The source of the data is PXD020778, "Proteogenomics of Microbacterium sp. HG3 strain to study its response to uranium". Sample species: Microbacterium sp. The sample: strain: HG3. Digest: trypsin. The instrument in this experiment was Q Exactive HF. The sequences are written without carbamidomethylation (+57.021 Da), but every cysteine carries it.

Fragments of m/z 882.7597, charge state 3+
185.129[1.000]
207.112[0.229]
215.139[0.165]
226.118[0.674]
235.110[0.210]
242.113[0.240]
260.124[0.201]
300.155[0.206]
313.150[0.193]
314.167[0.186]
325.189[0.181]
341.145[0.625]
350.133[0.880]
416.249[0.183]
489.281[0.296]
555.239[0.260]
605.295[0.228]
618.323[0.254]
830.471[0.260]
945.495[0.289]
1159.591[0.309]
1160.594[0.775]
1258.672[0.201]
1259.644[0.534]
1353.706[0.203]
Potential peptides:
1. ALTGTPQDVDM[Oxidation]GWVDVDLVEGKER, good, 90%
Molecular formula: C113H180N30O41S
Intensity explained: 44%
Measured neutral mass: 2645.257 Da
Residues the ladder does not order: A1-L2, T3-W13, D15-V16, L18-V19, G21-R24
Explained peaks: b2 185.13, int. TGT-H2O 242.11, int. TGT 260.12, b4-H2O 325.19, int. PQD 341.15, y4 489.28, y5 618.32, y7 830.47, y8 945.50, y10 1159.59, y11 1258.67